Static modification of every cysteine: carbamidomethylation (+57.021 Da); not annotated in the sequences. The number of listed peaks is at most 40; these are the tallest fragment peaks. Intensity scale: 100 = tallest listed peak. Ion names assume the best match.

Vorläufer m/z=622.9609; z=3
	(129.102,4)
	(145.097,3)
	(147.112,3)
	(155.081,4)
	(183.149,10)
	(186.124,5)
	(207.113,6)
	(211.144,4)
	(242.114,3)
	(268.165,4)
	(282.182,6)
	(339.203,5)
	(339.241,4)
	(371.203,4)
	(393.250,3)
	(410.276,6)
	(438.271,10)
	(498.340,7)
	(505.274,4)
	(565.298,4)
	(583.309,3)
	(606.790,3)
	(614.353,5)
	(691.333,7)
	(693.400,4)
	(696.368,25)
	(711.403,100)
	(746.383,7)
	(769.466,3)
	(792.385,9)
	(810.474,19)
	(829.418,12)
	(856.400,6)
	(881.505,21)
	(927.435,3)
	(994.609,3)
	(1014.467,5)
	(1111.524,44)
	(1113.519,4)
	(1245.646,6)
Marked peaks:
m/z 147.112: y1 +K
m/z 371.203: y3 +HS
m/z 696.368: y6 +PID
m/z 856.400: y7 +C
m/z 927.435: y8 +A
m/z 1014.467: y9 +S
m/z 1111.524: y10 +P
m/z 606.790: y11++ +T
m/z 129.102: y1-H2O
m/z 155.081: b2-H2O
m/z 242.114: b3-H2O
m/z 145.097: a2
Plausible peptides:
- ATSFFTTPSACPIDHSK, probability 0.99
Monoisotopic mass: 1865.8618 Da | Error: -0.5 ppm | Intensity explained: 27% | Backbone bonds with an ion: 8 of 16 | Protein: Holocytochrome c-type synthase (CYC3, A0A1D8PN32) | Protein positions: 16-32

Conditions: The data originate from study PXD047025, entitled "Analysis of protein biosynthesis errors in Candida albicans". Organism of origin: Candida albicans. Glass-bead lysis, then 12% SDS-PAGE with 8 gel fractions per lane and in-gel tryptic digestion. C18 nanoLC with a 92 min gradient on a Q Exactive, DDA top-10 HCD. Reinjections used exclusion lists of the most abundant peptides. Digestion of the proteins employed trypsin. For these measurements the instrument was Q Exactive.